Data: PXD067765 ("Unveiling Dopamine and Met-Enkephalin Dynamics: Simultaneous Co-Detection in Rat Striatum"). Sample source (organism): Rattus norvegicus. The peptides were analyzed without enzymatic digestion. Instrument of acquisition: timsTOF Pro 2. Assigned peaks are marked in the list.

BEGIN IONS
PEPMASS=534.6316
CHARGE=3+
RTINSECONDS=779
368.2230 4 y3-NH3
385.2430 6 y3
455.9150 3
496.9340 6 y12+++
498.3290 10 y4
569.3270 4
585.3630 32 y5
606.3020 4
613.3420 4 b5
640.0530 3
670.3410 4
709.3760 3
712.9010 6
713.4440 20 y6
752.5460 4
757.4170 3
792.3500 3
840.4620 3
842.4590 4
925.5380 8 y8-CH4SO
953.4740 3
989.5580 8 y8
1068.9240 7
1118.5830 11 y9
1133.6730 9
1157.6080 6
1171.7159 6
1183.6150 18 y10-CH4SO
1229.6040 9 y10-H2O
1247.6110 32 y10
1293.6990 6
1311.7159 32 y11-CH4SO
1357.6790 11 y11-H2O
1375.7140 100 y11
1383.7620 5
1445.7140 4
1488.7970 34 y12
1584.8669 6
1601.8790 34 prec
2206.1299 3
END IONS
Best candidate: ILKEEM[+15.9949]EKSLPIR, secure
Modifications: oxidation on M6 | Elemental formula: C70H124N18O22S | Share of listed intensity explained: 79% | Cleavages seen: 9 of 12 | Neutral mass: 1600.873 Da | Order taken from the database: M6-E7, P11-R13